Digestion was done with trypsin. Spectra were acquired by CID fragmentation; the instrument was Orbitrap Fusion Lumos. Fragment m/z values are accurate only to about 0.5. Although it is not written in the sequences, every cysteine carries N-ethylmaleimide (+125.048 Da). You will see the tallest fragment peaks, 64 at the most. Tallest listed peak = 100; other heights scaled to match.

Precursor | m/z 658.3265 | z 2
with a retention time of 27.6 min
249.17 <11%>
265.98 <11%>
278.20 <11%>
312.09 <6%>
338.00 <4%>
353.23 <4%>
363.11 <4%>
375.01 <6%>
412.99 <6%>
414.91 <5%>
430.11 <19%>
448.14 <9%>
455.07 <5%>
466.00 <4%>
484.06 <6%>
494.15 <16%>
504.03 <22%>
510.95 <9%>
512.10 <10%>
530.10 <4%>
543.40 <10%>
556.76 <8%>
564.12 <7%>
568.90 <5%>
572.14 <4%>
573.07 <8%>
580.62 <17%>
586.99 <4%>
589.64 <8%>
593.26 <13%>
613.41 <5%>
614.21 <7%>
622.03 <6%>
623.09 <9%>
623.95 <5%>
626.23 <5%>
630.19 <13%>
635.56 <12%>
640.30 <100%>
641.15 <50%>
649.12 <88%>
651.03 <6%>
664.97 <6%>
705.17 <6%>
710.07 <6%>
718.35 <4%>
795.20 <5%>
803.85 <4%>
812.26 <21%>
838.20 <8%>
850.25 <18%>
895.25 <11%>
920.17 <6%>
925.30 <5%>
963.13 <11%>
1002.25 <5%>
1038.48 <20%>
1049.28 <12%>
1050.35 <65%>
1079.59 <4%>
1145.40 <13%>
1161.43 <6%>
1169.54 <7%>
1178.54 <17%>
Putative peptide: HQSIAQFPEMK
Reliability: 99%
Also possible: none in contention
Chemical formula: C58H90N16O17S
Mass error: -0.5 ppm
Bonds covered: 7 of 10
Termini: one end was not made by the enzyme
Stretches of unproven order: A5-F7, P8-E9
Matched peaks: 265.98 b2 | 278.20 y2 | 448.14 b4-H2O | 466.00 b4 | 504.03 y4 | 580.62 y10-H2O^2 | 589.64 y10^2 | 649.12 precursor-H2O^2 | 795.20 b7-NH3 | 812.26 b7 | 850.25 y7 | 963.13 y8 | 1038.48 b9 | 1050.35 y9 | 1161.43 y10-NH3 | 1169.54 b10 | 1178.54 y10